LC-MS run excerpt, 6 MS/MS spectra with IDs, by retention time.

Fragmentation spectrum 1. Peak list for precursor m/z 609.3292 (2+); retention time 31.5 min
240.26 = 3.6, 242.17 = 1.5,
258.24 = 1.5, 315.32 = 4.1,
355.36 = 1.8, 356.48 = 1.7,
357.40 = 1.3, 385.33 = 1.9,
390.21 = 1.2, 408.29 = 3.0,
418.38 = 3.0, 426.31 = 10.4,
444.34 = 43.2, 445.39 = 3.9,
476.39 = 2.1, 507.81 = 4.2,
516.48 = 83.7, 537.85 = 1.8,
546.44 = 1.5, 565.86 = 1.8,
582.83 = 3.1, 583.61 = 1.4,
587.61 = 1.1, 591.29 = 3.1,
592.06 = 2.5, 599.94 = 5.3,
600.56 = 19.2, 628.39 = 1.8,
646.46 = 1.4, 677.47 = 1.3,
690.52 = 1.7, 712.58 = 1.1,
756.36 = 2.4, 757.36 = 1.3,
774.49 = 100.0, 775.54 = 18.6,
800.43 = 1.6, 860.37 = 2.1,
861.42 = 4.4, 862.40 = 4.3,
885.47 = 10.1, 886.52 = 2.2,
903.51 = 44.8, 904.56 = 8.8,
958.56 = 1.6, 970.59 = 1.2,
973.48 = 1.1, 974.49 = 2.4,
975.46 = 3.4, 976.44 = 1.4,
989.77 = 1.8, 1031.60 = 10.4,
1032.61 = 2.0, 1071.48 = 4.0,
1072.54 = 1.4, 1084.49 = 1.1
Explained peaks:
y4	418.38
y7 +PMQ	774.49
y8 +E	903.51
y9 +K	1031.60
y9^2	516.48
b3 +SVK	315.32
b4 +E	444.34
b9	958.56
b10 +I	1071.48
y8-H2O	885.47
b4-H2O	426.31
parent-H2O^2	600.56
b4 13C	445.39
y7 13C	775.54
y8 13C	904.56
y9 13C	1032.61
b10 13C	1072.54
First choice: SVKEPMQTGIK
Confidence in the match: 99%
Calculated mass: 1216.6486 Da
Residues the ladder does not order: S1-V2, P5-Q7, T8-G9

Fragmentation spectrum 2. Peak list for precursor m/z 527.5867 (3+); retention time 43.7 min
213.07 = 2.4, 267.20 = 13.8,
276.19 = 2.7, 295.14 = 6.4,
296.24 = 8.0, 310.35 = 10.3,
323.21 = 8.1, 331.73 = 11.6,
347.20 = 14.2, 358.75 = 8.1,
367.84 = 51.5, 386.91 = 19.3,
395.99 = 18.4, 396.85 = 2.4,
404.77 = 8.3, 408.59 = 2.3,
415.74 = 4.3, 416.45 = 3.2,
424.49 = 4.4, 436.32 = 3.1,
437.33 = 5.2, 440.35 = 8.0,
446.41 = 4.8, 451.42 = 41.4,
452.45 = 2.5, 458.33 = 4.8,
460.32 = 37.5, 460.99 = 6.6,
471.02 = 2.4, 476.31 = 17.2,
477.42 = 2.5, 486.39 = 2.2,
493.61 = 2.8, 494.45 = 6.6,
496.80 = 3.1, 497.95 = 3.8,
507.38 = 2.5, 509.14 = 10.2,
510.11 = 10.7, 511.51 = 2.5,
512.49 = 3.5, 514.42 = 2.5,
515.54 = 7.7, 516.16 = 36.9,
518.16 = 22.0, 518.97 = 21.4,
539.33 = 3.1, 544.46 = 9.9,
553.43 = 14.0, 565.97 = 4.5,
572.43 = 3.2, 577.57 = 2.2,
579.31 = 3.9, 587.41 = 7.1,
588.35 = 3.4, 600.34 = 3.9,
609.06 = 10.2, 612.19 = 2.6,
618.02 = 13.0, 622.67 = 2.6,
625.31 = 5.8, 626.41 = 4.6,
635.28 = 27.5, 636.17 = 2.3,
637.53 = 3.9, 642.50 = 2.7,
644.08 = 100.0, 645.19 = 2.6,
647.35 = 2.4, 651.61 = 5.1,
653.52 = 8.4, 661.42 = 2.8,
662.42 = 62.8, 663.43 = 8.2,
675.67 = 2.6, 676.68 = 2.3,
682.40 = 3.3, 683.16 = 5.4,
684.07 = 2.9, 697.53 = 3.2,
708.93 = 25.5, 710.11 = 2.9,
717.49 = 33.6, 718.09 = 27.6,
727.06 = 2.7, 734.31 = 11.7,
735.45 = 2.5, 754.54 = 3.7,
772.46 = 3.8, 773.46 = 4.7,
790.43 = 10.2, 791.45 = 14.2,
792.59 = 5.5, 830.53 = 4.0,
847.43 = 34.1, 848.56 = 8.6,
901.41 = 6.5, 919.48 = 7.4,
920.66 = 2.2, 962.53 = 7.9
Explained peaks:
y2 +EK	276.19
y3 +A	347.20
y4 +E	476.31
y5 +W	662.42
y5^2	331.73
y6 +Q	790.43
y6^2	395.99
y7 +G	847.43
y8 +N[+0.9840]	962.53
y11^2 +RAP	644.08
y12^2 +F	717.49
b2 +FF	295.14
b5^2 +RAP	310.35
b6 +N[+0.9840]	734.31
b6^2	367.84
b7 +G	791.45
b8 +Q	919.48
b8^2	460.32
b9^2 +W	553.43
b10^2 +E	618.02
b11^2 +A	653.52
b12^2 +E	718.09
y4-H2O	458.33
y6-H2O^2	386.91
b6-H2O^2	358.75
b9-H2O^2	544.46
b10-H2O^2	609.06
a2	267.20
b3 or b8-H2O^2	451.42
y4 13C	477.42
y5 13C	663.43
b6 13C	735.45
b7 13C	792.59
y7 13C	848.56
b8 13C	920.66
First choice: FFRAPN[+0.9840]GQWEAEK
Confidence in the match: 98%
Calculated mass: 1579.7419 Da
Residues the ladder does not order: R3-P5

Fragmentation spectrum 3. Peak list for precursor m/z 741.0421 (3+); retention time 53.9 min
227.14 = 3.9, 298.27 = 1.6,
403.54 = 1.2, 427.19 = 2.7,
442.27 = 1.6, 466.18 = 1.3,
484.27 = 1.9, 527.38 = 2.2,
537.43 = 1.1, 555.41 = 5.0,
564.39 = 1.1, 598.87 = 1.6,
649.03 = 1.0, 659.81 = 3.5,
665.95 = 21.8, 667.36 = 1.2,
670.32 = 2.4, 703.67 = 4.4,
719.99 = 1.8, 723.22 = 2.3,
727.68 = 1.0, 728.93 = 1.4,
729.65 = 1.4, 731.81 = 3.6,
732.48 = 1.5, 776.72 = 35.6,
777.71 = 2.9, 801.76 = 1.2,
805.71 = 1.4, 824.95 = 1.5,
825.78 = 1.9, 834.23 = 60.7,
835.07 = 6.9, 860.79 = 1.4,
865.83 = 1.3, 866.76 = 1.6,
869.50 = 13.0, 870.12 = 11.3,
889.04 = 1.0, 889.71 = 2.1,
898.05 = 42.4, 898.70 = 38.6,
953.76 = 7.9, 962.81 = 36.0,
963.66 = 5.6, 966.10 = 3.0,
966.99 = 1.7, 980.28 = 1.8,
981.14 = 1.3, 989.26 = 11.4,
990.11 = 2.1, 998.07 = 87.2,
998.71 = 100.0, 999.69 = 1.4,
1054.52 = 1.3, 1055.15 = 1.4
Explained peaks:
y14^2	776.72
y15^2 +N[+0.9840]	834.23
y16^2 +A	869.50
y17^2 +G	898.05
y18^2 +E	962.81
y19^2 +A	998.07
y19^3	665.95
y20^3 +I	703.67
b2 +II	227.14
b4 +AE	427.19
b6 +GA	555.41
b7 +N[+0.9840]	670.32
a6	527.38
y19-H2O^2 or y19-NH3^2	989.26
First choice: IIAEGAN[+0.9840]GPTTM[+15.9949]GADKIFLER
Confidence in the match: 95%
Calculated mass: 2220.1096 Da
Residues the ladder does not order: G8-R21

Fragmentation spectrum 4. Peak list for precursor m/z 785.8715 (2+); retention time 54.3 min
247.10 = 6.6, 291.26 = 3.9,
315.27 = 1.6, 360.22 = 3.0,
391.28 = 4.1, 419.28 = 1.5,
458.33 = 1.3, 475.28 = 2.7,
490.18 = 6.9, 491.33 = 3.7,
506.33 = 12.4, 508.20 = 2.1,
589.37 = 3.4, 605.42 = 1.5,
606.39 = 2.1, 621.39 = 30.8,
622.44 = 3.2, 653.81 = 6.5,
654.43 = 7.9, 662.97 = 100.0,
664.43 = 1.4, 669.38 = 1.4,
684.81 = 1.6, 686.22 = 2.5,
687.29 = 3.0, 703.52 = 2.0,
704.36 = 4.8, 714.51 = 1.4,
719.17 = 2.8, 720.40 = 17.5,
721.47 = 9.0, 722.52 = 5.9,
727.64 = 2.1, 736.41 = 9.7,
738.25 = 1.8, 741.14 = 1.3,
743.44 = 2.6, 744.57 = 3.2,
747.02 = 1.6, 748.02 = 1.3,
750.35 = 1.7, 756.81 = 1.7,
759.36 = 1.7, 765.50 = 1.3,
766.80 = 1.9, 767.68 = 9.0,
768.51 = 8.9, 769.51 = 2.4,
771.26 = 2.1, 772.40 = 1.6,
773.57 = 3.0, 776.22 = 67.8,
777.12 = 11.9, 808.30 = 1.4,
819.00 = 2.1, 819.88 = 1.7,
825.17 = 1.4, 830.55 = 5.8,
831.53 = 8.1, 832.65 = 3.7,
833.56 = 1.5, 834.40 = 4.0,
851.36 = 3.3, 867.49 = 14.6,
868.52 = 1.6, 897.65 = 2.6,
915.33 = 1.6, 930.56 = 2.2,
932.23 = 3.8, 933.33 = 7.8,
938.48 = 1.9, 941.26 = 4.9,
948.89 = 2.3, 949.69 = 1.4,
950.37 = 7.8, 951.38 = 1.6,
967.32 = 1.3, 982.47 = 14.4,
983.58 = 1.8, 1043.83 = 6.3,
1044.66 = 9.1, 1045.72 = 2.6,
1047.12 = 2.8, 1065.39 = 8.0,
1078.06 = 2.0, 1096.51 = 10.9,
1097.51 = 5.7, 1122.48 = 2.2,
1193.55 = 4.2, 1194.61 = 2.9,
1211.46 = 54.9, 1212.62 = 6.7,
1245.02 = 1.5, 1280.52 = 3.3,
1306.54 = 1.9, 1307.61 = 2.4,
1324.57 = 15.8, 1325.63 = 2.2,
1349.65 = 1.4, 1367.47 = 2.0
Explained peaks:
y3 +SGK	291.26
y5 +SQ	506.33
y6 +D	621.39
y7 +V	720.40
y8 +F	867.49
y9 +D	982.47
y10 +N	1096.51
y11 +N[+0.9840]	1211.46
y11^2	606.39
y12 +I	1324.57
y12^2	662.97
y13^2 +F	736.41
b2 +VF	247.10
b3 +I	360.22
b4 +N[+0.9840]	475.28
b5 +N	589.37
b6 +D	704.36
b7 +F	851.36
b8 +V	950.37
b9 +D	1065.39
b11 +SQ	1280.52
y11-H2O	1193.55
y12-NH3	1307.61
b6-H2O	686.22
b6-NH3	687.29
b7-NH3	834.40
b8-NH3	933.33
y6 13C	622.44
y7 13C	721.47
y8 13C	868.52
b8 13C	951.38
y9 13C	983.58
y10 13C	1097.51
y11 13C	1212.62
y12 13C	1325.63
First choice: VFIN[+0.9840]NDFVDSQSGK
Confidence in the match: 95%
Calculated mass: 1569.7311 Da
From protein: aldehyde dehydrogenase (NAD(+)) (CGI_10012671, K1QNT7)
Residues the ladder does not order: S10-Q11, S12-K14

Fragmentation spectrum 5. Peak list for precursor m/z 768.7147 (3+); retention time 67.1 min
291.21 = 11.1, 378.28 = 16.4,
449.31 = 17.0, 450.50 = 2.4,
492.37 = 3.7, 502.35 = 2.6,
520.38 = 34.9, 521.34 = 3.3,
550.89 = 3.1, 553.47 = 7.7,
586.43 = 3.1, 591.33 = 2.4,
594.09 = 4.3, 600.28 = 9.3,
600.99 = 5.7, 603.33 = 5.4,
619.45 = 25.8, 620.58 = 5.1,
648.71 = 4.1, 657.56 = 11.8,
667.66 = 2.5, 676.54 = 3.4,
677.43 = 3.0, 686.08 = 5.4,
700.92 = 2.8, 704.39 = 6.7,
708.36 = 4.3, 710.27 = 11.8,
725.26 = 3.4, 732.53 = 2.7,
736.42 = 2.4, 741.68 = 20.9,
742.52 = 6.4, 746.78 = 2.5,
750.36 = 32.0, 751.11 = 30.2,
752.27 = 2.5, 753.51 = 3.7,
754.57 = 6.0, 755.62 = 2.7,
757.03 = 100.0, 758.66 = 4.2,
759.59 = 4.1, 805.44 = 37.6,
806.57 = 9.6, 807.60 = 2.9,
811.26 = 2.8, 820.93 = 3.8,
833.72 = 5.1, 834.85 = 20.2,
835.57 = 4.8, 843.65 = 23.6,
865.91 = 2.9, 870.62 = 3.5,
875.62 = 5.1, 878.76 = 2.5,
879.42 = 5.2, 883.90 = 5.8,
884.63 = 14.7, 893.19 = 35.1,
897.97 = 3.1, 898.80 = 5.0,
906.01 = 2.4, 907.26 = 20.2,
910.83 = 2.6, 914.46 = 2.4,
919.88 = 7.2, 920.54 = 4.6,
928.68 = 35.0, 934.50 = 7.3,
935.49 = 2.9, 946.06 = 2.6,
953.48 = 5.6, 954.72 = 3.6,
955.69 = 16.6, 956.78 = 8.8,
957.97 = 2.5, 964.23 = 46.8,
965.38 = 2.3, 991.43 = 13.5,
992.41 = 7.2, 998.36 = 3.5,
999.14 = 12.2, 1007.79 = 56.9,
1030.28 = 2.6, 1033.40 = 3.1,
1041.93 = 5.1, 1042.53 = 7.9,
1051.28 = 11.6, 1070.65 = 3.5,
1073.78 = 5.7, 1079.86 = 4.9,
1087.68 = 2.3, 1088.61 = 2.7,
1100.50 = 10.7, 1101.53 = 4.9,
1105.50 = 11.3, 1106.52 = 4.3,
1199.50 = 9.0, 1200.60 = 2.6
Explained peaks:
y3 +SGK	291.21
y4 +S	378.28
y5 +A	449.31
y6 +A	520.38
y7 +V	619.45
y8 +W	805.44
y9 +E	934.50
y10 +G	991.43
y11 +N	1105.50
y17^2	907.26
b5	492.37
b9	953.48
b10 +F	1100.50
b11^2 +V	600.28
b12^2 +N	657.56
b14^2 +GE	750.36
b15^2 +W	843.65
b16^2 +V	893.19
b17^2 +A	928.68
b18^2 +A	964.23
b19^2 +S	1007.79
b20^2 +S	1051.28
y6-H2O	502.35
b7-H2O	736.42
b14-H2O^2	741.68
y5 13C	450.50
y6 13C	521.34
y7 13C	620.58
y8 13C	806.57
y10 13C	992.41
b10 13C	1101.53
y11 13C	1106.52
First choice: ASSFVFDKAFVNGEWVAASSGK
Confidence in the match: 99%
Calculated mass: 2303.1222 Da
Residues the ladder does not order: A1-V5, F6-A9, G21-K22

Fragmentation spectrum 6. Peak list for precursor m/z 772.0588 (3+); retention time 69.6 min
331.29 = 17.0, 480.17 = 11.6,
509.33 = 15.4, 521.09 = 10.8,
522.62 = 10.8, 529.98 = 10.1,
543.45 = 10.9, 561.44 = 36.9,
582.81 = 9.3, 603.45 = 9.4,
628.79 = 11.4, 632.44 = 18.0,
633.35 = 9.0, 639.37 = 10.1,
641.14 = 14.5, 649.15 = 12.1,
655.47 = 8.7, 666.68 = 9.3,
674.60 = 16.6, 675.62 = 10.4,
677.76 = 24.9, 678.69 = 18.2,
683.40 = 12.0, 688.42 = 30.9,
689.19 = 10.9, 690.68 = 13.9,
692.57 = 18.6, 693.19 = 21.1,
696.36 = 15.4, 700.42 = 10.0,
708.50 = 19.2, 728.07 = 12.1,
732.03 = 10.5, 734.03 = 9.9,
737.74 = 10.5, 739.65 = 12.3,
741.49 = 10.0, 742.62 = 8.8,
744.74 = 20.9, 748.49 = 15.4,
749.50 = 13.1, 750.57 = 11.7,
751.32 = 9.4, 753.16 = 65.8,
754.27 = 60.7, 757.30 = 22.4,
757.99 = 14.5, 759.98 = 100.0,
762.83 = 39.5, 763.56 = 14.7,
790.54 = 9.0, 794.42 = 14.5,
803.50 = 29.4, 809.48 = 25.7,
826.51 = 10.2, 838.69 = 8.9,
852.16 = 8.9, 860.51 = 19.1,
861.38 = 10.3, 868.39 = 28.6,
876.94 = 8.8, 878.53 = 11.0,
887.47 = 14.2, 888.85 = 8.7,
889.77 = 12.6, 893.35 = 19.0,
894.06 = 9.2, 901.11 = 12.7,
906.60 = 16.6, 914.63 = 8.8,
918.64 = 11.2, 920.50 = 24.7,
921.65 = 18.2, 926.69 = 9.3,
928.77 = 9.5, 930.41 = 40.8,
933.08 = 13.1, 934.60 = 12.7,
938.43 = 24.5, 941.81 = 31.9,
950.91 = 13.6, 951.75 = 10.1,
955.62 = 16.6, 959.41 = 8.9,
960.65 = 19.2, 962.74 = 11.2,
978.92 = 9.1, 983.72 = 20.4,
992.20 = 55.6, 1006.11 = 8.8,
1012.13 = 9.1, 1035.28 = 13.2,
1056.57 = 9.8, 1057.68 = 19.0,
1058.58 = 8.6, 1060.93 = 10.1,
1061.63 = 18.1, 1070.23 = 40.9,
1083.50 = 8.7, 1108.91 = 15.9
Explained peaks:
y3 +GVR	331.29
y5 +ET	561.44
y6 +F	708.50
y7 +T	809.48
y8 +E	938.43
y12^2	692.57
b8	930.41
b10^2 +QF	603.45
b12^2 +GL	688.42
b13^2 +E	753.16
b16^2 +TFE	941.81
b17^2 +T	992.20
b19^2 +GV	1070.23
b14^2 or a7	803.50
First choice: FAVDRNQVQFGLETFETGVR isolated at M+1
Confidence in the match: 99%
Calculated mass: 2312.1549 Da
Residues the ladder does not order: F1-V8, Q9-F10, G11-L12, G18-V19

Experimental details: The sample analysed here came from Magallana gigas. Sample conditions: material: gill mitochondria. Peptides were generated by digestion with trypsin. Fragmentation: CID. Fragment masses are of low resolution, good to about 0.5 m/z.